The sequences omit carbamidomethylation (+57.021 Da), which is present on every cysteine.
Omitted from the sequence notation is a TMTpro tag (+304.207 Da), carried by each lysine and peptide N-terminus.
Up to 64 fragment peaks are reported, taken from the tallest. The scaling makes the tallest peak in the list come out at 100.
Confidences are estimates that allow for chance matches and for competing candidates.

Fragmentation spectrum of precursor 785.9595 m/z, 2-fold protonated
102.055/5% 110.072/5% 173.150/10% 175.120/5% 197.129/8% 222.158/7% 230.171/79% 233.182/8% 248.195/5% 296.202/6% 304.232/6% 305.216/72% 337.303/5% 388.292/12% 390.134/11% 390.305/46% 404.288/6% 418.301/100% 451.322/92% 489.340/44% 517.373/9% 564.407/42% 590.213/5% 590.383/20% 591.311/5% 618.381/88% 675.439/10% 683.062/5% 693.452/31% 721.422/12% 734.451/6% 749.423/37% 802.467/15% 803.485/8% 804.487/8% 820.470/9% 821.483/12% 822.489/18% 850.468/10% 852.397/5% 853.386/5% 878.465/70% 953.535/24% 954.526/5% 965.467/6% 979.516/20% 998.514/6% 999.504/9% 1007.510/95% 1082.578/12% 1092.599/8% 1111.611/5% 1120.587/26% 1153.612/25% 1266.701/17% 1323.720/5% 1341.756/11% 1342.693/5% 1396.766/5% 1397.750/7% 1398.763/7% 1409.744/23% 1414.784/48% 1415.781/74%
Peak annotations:
451.32,y1 +K
564.41,y2 +I
693.45,y3 +E
822.49,y4 +E
953.54,y5 +M
1082.58,y6 +E
1153.61,y7 +A
418.30,b1 +L
489.34,b2 +A
618.38,b3 +E
749.42,b4 +M
878.47,b5 +E
1007.51,b6 +E
1120.59,b7 +I
675.44,y3-H2O
804.49,y4-H2O
390.31,a1
590.38,a3
721.42,a4
850.47,a5
979.52,a6
1092.60,a7
390.13,EME internal
102.06,imm. E
305.22,intact tag
Match: LAEMEEIK
Reliability: 99%
Modified residues: only the fixed ones
Calculated mass: 1569.8933 Da
Precursor mass error: +7.1 ppm
Matched intensity: 66%
Bond coverage: 7 of 7
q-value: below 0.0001
From protein: Early endosome antigen 1 (Eea1, Q8BL66)
Position in protein: 1126-1133
Organism: Mus musculus

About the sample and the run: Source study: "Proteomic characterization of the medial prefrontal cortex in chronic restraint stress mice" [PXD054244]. Sample source (organism): Mus musculus. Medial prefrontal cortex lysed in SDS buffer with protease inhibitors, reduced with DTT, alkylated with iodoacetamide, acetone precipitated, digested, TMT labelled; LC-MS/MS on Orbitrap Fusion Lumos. Sample conditions: material: medial prefrontal cortex. Digested with trypsin. Instrument of acquisition: Orbitrap Fusion Lumos.